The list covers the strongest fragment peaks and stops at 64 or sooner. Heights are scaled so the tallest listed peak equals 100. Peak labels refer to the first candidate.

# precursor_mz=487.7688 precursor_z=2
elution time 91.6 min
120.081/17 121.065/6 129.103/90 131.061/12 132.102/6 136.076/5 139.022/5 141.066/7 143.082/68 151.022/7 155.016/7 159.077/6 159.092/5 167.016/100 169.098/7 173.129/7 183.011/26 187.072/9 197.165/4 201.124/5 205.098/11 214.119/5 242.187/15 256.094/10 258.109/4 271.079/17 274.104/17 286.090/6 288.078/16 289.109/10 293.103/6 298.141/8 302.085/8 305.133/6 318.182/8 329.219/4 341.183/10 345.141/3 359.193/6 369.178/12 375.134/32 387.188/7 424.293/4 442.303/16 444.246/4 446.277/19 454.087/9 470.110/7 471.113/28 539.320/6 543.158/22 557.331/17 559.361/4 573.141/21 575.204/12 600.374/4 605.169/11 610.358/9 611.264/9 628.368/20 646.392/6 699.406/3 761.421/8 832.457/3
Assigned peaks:
205.10  y1
318.18  y2
446.28  y3
559.36  y4
646.39  y5
761.42  y6
832.46  y7
143.08  b2
214.12  b3
159.09  immonium W
Match: AAADSIKIW [99%]
Modified residues: none
Theoretical neutral mass: 973.5233 Da
Mass error: -0.2 ppm
Intensity explained: 16%
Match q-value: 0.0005
Protein match: WD repeat-containing protein 3 (WDR3, Q9UNX4)
Protein positions: 433-441
Taxon: Homo sapiens
Order taken from the database: none

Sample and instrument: organism=Homo sapiens. Experimental condition: material: lung tumor tissue; clinical group: non-small cell lung carcinoma; extract: MHC class I immunoprecipitation (W6/32), eluted peptides. Digestion enzyme: none used. Spectra were acquired on orbitrap.